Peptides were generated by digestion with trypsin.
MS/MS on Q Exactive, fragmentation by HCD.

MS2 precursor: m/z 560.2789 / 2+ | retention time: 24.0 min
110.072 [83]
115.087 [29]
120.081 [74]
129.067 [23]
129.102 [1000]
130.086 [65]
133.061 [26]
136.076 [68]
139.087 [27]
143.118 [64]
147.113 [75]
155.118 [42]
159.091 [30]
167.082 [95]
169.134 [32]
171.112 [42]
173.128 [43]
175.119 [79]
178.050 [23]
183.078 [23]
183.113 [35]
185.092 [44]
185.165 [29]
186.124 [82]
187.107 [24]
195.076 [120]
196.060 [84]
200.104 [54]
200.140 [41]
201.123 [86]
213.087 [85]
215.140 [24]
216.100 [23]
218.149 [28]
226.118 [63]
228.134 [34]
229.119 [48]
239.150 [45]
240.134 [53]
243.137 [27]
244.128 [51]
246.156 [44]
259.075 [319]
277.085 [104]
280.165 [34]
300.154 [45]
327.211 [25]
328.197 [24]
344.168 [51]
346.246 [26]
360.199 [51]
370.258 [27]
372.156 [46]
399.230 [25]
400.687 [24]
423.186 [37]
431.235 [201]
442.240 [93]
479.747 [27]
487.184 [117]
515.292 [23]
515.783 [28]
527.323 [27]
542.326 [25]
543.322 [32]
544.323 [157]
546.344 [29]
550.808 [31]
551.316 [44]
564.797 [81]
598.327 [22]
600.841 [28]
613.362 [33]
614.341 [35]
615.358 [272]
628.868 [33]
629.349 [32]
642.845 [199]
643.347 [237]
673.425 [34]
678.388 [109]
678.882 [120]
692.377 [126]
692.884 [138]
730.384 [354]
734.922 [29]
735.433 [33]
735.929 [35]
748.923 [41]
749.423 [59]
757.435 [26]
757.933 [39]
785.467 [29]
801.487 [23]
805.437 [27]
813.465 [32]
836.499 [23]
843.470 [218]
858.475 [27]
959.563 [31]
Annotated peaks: 175.119 -> y(1) | 213.087 -> b(2)-64 | 246.156 -> y(2) | 259.075 -> b(2)-18 | 277.085 -> b(2) | 300.154 -> IDA internal | 360.199 -> y(3) | 372.156 -> b(3)-18 | 431.235 -> y(4) | 487.184 -> b(4)-18 | 544.323 -> y(5) | 598.327 -> y(6)-17 | 615.358 -> y(6) | 730.384 -> y(7) | 843.470 -> y(8)
Interpretation: EM(ox)IDALANAR - 0.50 or EM(ox)LDALANAR - 0.50
Mass alone cannot separate the I and L versions.
Measured neutral mass: 1118.543 Da